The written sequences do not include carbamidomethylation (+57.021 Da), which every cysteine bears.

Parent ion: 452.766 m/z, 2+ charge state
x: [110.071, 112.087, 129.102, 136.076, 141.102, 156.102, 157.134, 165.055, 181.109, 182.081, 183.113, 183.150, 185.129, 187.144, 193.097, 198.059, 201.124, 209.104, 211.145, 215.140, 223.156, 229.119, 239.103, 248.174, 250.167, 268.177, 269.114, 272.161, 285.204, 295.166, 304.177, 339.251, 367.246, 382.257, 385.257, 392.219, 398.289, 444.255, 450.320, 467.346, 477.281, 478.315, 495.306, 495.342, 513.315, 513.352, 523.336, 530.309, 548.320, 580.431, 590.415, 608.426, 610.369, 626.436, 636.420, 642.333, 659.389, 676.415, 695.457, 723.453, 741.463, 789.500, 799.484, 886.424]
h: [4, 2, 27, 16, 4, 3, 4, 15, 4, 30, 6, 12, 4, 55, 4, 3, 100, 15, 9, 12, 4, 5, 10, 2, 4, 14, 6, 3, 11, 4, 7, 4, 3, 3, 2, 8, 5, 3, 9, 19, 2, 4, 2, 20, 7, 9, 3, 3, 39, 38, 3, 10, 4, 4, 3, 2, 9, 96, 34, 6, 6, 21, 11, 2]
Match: DLKRPIY
Estimated confidence: 0.99
Not ruled out: -
Modified residues: none; Monoisotopic mass: 903.5178 Da; Residues whose order the peaks leave open: none
Marked peaks: Imm-R-NH3 (112.09); Imm-Y (136.08); y1+ (182.08); internal PI-CO (183.15); a2+ (201.12); internal PI (211.15); b2+ (229.12); internal KR (285.20); y2+ (295.17); internal RPI (367.25); internal KRP (382.26); y3+ (392.22); internal LKR (398.29); parent-NH3++ (444.26); b4-H2O+ (495.31); internal LKRP (495.34); b4+ (513.32); y4-H2O+ (530.31); y4+ (548.32); b5+ (610.37); y5-NH3+ (659.39); y5+ (676.42); a6+ (695.46); b6+ (723.45); y6+ (789.50)

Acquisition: Organism: Caenorhabditis elegans. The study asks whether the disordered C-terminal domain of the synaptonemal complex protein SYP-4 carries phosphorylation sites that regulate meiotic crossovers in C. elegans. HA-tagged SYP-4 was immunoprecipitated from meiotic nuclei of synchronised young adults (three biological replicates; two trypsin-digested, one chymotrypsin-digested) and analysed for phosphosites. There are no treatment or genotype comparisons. Conditions of this sample: strain: syp-4::ha(ie29); gfp::cosa-1(meIs8); genotype: HA-tagged SYP-4, GFP-tagged COSA-1; material: meiotic nuclei from germline; time: young adult (48 hours after L1); medium: peptone-enriched nematode growth medium with E. coli OP50; treatment: bait: anti-HA antibody (SYP-4::HA); extract: anti-HA immunoprecipitation, in-gel digestion. Digestion was done with chymotrypsin.